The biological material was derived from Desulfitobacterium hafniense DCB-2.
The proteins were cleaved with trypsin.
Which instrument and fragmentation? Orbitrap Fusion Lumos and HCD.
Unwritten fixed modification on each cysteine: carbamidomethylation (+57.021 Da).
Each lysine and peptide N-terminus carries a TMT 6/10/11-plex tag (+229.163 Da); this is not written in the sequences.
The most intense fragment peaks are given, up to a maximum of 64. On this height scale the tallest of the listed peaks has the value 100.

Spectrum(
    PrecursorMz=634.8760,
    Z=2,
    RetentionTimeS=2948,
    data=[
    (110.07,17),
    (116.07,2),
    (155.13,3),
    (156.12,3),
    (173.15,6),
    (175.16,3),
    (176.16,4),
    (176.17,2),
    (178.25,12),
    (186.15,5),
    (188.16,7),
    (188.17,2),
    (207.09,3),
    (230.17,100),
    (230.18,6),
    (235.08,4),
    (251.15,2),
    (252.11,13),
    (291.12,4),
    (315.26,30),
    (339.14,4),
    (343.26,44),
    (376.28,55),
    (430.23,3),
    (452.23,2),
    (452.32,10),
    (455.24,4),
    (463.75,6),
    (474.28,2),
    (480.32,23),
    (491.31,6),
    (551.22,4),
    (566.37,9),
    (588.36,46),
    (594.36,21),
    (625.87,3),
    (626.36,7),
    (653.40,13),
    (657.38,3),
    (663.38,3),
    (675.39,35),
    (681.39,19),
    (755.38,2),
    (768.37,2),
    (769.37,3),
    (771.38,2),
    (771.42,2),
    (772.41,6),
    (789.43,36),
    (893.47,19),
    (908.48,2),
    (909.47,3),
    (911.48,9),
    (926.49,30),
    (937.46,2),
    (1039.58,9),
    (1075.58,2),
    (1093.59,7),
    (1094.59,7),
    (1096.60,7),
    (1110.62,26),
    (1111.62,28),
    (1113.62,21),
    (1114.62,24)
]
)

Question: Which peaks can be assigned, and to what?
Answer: 376.28 -> y1 +K | 491.31 -> y2 +D | 588.36 -> y3 +P | 675.39 -> y4 +S | 789.43 -> y5 +N | 926.49 -> y6 +H | 463.75 -> y6^2 | 343.26 -> b1 +L | 480.32 -> b2 +H | 594.36 -> b3 +N | 681.39 -> b4 +S | 893.47 -> b6 +PD | 474.28 -> y2-NH3 | 657.38 -> y4-H2O | 771.42 -> y5-H2O | 772.41 -> y5-NH3 | 908.48 -> y6-H2O | 909.47 -> y6-NH3 | 455.24 -> y6-NH3^2 | 663.38 -> b4-H2O | 315.26 -> a1 | 452.32 -> a2 | 566.37 -> a3 | 653.40 -> a4 | 625.87 -> p-H2O^2 | 626.36 -> p-NH3^2 | 252.11 -> int. HN | 339.14 -> int. HNS | 110.07 -> imm. H | 230.17 -> cleaved tag

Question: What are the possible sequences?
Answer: LHNSPDK [very high]

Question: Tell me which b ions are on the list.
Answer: b1, b2, b3, b4 and b6.

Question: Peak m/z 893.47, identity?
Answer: Assignment for m/z 893.47: b6, i.e. the first 6 residues (LHNSPD), charge 1+.